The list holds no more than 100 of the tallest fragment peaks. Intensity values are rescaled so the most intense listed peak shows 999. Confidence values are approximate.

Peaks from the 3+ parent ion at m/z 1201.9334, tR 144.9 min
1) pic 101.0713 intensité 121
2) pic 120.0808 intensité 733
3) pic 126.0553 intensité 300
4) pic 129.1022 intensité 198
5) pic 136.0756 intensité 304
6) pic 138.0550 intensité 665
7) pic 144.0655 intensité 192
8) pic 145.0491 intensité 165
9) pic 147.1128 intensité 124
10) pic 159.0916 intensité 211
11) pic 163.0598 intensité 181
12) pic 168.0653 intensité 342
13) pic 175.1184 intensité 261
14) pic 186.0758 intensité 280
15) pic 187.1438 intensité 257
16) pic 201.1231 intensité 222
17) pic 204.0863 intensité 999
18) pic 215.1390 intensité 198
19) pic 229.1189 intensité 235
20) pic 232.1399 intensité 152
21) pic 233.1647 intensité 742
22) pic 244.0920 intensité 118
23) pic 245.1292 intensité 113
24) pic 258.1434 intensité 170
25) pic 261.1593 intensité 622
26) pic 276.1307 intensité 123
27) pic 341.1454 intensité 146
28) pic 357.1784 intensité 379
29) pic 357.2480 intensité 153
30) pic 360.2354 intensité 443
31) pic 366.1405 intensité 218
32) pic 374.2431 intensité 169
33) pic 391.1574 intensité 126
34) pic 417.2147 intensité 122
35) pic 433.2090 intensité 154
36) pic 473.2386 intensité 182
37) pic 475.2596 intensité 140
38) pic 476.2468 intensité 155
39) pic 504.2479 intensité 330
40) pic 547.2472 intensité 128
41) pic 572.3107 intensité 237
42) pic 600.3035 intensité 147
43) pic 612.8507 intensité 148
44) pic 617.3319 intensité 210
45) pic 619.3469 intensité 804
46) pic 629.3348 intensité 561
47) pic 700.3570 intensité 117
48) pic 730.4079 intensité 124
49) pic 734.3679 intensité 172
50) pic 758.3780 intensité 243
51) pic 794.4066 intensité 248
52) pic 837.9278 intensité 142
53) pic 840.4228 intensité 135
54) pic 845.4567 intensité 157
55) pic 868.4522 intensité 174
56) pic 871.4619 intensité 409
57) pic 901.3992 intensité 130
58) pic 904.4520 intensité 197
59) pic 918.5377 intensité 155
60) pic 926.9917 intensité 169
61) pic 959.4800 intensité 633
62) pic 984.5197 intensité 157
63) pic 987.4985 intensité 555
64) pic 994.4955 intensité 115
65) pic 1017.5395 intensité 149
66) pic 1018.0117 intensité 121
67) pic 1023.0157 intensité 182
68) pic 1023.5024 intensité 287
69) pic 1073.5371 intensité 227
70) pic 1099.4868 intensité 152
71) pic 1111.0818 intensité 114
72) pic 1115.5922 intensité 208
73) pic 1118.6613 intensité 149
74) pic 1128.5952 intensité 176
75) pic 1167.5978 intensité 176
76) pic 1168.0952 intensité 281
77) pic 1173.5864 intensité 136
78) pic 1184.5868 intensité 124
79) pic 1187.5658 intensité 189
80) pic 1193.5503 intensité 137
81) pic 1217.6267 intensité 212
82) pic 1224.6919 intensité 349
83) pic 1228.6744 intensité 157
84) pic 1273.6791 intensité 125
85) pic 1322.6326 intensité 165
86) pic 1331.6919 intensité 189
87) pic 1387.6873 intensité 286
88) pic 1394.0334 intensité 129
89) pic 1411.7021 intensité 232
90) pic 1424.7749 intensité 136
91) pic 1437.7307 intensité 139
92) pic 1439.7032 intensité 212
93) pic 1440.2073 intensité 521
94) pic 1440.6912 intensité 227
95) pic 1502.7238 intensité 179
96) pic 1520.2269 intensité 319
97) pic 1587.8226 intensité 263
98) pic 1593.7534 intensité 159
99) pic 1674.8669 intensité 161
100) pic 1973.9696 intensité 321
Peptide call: FILDQITEGQLDWAPMASPFDLMILEGPN(deam)GRK
ID confidence: 0.99
PTMs: deamidation on N29
Precursor mass error: -0.2 ppm
Explained intensity: 36%
Cleavages seen: 20 of 31
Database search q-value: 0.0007
Protein match: All-trans-retinol 13,14-reductase (Retsat, Q64FW2)
Organism: Mus musculus
Neutral mass: 3602.778 Da
Explained peaks:
101.0713,Q immonium
120.0808,F immonium
129.1022,y1-H2O
147.1128,y1
159.0916,W immonium
233.1647,a2
261.1593,b2
357.1784,int LDQ
360.2354,y3
374.2431,b3
473.2386,int PFDL
475.2596,y4
572.3107,y5
600.3035,b5-NH3
617.3319,b5
629.3348,y6
730.4079,b6
758.3780,y7
794.4066,y14²⁺
837.9278,y15²⁺
871.4619,y8
987.4985,y18²⁺
1017.5395,b9
1023.0157,y19²⁺
1115.5922,y10
1173.5864,y21²⁺
1228.6744,y11
1322.6326,y24²⁺
1587.8226,y14
1674.8669,y15
1973.9696,y18

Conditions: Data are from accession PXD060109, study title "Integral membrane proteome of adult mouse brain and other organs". Species of origin: Mus musculus. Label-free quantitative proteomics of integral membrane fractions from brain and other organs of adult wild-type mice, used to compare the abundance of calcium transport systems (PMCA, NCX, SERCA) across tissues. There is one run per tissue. The enzyme used for digestion was trypsin.